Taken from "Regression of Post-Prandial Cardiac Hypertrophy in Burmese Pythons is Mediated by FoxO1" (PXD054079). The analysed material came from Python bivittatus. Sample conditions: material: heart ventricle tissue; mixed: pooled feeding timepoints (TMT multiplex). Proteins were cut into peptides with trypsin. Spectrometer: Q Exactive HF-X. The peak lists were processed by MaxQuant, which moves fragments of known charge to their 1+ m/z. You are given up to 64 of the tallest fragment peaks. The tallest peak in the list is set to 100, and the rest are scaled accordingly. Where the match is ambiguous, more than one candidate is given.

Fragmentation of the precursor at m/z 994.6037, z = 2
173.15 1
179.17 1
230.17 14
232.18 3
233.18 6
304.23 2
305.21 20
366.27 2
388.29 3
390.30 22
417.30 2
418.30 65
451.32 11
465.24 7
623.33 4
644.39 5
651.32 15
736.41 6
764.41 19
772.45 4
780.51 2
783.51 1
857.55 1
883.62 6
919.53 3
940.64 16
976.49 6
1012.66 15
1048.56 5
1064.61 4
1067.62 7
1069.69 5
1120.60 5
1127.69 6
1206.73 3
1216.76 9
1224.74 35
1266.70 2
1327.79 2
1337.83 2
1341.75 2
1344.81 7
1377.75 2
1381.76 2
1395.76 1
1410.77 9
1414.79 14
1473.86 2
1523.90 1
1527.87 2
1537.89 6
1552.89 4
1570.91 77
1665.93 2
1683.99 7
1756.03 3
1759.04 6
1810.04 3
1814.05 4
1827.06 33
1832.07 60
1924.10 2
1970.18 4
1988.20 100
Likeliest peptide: (+304.21)-LPEQFEGK(+304.21)K(+304.21)
P(correct): 99%
Also possible: none found
PTMs: a TMTpro tag on the N-terminus, a TMTpro tag on K8 and a TMTpro tag on K9; Theoretical neutral mass: 1987.1924 Da; Precursor error: +0.2 ppm; Intensity explained: 53%; Bonds covered: 8 of 8; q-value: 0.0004; Protein: Laminin subunit alpha-2 (LAMA2, A0A9F5ICV6); Neutral mass: 1987.193 Da; Order taken from the database: none
Assigned peaks: 305.21 whole tag | 390.30 a1 | 418.30 b1 | 451.32 y1 | 644.39 b3 | 772.45 b4 | 883.62 y2 | 919.53 b5 | 940.64 y3 | 1048.56 b6 | 1069.69 y4 | 1216.76 y5 | 1327.79 y6-NH3 | 1344.81 y6 | 1473.86 y7 | 1537.89 b8 | 1552.89 y8-H2O | 1570.91 y8 | 1988.20 parent